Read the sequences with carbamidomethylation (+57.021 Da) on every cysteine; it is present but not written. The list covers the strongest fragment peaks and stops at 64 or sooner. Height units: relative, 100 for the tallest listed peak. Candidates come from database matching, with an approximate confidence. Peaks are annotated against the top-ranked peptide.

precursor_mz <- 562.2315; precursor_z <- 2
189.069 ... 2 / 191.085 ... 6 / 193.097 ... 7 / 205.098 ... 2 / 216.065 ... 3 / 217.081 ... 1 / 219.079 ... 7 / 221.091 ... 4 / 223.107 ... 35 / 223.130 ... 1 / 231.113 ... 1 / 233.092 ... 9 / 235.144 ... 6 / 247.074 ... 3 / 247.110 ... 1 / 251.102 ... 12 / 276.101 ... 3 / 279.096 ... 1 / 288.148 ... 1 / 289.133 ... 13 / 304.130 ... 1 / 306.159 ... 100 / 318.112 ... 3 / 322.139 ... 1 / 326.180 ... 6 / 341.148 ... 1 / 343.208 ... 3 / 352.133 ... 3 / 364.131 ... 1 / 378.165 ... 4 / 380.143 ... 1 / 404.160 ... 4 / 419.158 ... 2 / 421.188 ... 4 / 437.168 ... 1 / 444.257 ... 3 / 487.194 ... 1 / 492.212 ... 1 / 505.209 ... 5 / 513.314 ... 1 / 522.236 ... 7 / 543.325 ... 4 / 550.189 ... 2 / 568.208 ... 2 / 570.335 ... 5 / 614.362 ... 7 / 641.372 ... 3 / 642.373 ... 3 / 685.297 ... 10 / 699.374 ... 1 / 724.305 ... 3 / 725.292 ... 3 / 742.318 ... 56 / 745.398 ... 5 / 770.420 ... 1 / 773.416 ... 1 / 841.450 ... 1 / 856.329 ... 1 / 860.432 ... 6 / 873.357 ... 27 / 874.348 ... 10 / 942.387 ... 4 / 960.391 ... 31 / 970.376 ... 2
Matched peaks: 306.16 (y2), 421.19 (y3), 522.24 (y4), 685.30 (y5), 742.32 (y6), 873.36 (y7), 960.39 (y8), 251.10 (b2), 288.15 (y2-H2O), 289.13 (y2-NH3), 404.16 (y3-NH3), 505.21 (y4-NH3), 724.31 (y6-H2O), 725.29 (y6-NH3), 856.33 (y7-NH3), 942.39 (y8-H2O), 233.09 (b2-H2O), 364.13 (b3-H2O), 223.11 (a2), 189.07 (internal MG), 191.09 (internal SM-CO), 193.10 (internal GY-CO), 217.08 (internal TD), 219.08 (internal SM), 221.09 (internal GY), 247.07 (internal DM), 276.10 (internal SMG), 304.13 (internal GYT-H2O), 322.14 (internal GYT), 352.13 (internal MGY), 380.14 (internal YTD), 437.17 (internal GYTD)
Possible identities:
- YSMGYTDMR | near certain, 99%
Mods: none; Formula: C47H70N12O16S2; Backbone bonds with an ion: 7 of 8; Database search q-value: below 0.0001; Precursor neutral mass: 1122.448 Da; Residues whose order the peaks leave open: M8-R9
Probable co-eluting peptide: VYDMAVTPAR (2+), giving 343.21 (y3), 378.17 (b3), 444.26 (y4), 543.33 (y5), 614.36 (y6), 745.40 (y7), 860.43 (y8)

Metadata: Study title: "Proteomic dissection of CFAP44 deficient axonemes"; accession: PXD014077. The sample derives from Leishmania mexicana MHOM/GT/2001/U1103. Sample conditions: strain: MHOM/GT/2001/U1103 Cas9 T7; material: flagellar skeletons (axonemes) of promastigotes; genotype: parental (Cas9 T7); extract: detergent- and salt-insoluble flagellar skeleton fraction. Proteins were proteolysed with trypsin. Instrument = Q Exactive; fragmentation = HCD.